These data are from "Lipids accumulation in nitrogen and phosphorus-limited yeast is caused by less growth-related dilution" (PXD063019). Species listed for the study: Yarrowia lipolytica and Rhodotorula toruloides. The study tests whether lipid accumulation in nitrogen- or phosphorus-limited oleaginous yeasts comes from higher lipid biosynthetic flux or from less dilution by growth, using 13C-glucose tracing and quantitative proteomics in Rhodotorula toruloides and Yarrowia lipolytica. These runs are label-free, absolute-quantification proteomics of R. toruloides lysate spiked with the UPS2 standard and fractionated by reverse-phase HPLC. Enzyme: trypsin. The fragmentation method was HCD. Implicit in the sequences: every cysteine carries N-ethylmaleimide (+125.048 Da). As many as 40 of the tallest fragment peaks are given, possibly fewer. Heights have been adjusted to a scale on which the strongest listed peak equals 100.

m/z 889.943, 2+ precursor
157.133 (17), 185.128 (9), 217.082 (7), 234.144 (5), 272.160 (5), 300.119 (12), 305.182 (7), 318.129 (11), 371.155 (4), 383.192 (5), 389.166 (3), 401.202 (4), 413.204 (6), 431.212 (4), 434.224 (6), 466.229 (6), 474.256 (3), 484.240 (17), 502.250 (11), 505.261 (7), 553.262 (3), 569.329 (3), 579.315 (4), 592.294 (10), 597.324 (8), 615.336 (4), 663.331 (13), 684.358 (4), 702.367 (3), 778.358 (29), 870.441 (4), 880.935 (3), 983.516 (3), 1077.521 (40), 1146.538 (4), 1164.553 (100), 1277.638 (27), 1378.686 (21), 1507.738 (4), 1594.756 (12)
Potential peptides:
- AISETISWLDASAEASK (prob. 99%)
Chemical formula: C77H123N19O29; Monoisotopic mass: 1777.8734 Da; Bonds covered: 13 of 16; Neutral mass: 1777.871 Da; Order not shown by the fragments: A1-I2, W8-L9, S16-K17
Peak labels: y(2) (234.144), y(3) (305.182), y(4) (434.224), y(5) (505.261), y(6) (592.294), y(7) (663.331), y(8) (778.358), y(10) (1077.521), y(11) (1164.553), y(12) (1277.638), y(13) (1378.686), y(14) (1507.738), y(15) (1594.756), b(2) (185.128), b(3) (272.160), b(4) (401.202), b(5) (502.250), b(6) (615.336), b(7) (702.367), y(11)-H2O (1146.538), b(4)-H2O (383.192), b(5)-H2O (484.240), b(6)-H2O (597.324), b(7)-H2O (684.358), b(8)-H2O (870.441), b(9)-H2O (983.516), a(2) (157.133), a(5) (474.256), prec-H2O++ (880.935), int(SE) (217.082), int(SET-H2O) (300.119), int(SET) (318.129), int(ISET) (431.212)